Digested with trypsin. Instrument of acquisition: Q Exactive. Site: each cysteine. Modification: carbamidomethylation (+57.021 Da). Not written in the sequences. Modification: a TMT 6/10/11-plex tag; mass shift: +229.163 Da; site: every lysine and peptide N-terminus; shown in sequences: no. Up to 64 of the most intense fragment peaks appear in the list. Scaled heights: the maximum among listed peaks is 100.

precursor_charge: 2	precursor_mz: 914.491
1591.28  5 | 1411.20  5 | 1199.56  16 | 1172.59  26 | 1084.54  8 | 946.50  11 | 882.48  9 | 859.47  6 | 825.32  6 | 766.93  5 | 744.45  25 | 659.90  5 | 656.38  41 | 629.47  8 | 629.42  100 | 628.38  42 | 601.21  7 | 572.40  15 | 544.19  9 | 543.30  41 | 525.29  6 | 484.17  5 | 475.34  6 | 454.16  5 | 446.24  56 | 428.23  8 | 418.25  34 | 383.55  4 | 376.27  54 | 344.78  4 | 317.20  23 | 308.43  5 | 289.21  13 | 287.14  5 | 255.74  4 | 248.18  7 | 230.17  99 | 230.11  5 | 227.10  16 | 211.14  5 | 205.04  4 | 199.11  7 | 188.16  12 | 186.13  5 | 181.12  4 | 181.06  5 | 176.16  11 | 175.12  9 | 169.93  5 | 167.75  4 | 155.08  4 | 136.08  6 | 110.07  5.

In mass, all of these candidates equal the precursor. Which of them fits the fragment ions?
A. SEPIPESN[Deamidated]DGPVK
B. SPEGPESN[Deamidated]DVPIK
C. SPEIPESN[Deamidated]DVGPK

Chosen: A (SEPIPESN[Deamidated]DGPVK). b and y ions matched to peaks: 15 for A, 3 for B and 12 for C.

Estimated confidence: 0.99
Peak assignments: 629.42 is y4; 230.17 is cleaved tag; 446.24 is b2; 376.27 is y1; 628.38 is a4; 656.38 is b4; 543.30 is b3; 418.25 is a2; 1172.59 is y9; 744.45 is y5; 317.20 is b1; 1199.56 is b9; 227.10 is int EP; 572.40 is y3; 289.21 is a1; 946.50 is y7; 882.48 is b6; 544.19 is int PESN[Deamidated]D; 428.23 is b2-H2O; 1084.54 is b8; 199.11 is int EP-CO; 601.21 is int PESN[Deamidated]DG; 859.47 is y6; 475.34 is y2; 525.29 is b3-H2O; 211.14 is int PI; 155.08 is int GP